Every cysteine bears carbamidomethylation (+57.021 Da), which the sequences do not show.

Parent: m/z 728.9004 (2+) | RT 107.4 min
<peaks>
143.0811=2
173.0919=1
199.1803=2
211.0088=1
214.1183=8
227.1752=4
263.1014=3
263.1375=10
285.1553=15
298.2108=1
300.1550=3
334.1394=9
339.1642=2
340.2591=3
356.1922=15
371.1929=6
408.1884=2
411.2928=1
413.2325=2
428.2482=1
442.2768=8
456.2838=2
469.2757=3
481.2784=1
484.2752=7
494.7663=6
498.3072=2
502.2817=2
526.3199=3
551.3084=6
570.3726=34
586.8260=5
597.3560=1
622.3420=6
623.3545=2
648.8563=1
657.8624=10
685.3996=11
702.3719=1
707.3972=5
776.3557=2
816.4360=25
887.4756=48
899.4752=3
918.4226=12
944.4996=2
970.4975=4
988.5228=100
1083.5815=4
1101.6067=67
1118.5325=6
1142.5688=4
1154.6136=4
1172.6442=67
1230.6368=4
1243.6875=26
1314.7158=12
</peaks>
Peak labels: 442.2768 is y4 | 570.3726 is y5 | 685.3996 is y6 | 816.4360 is y7 | 887.4756 is y8 | 988.5228 is y9 | 494.7663 is y9++ | 1101.6067 is y10 | 551.3084 is y10++ | 1172.6442 is y11 | 586.8260 is y11++ | 1243.6875 is y12 | 622.3420 is y12++ | 1314.7158 is y13 | 657.8624 is y13++ | 143.0811 is b1 | 214.1183 is b2 | 285.1553 is b3 | 356.1922 is b4 | 469.2757 is b5 | 648.8563 is y13-H2O++ | 623.3545 is b7-H2O | 173.0919 is int TA
Top candidate: (carb)-VAAALTAMDKPLGR
Probability correct: 80%

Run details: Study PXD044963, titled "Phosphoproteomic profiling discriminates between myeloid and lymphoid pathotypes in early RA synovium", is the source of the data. organism=Homo sapiens. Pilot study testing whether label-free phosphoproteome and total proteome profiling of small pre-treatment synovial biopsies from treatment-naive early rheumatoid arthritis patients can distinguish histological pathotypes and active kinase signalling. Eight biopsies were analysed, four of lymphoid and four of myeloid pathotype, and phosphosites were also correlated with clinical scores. Recorded for this sample: material: synovial tissue biopsy; clinical group: rheumatoid arthritis, lymphoid pathotype; treatment: none (treatment-naive); extract: total proteome. Proteins were subjected to digestion with trypsin. Instrument | Q Exactive.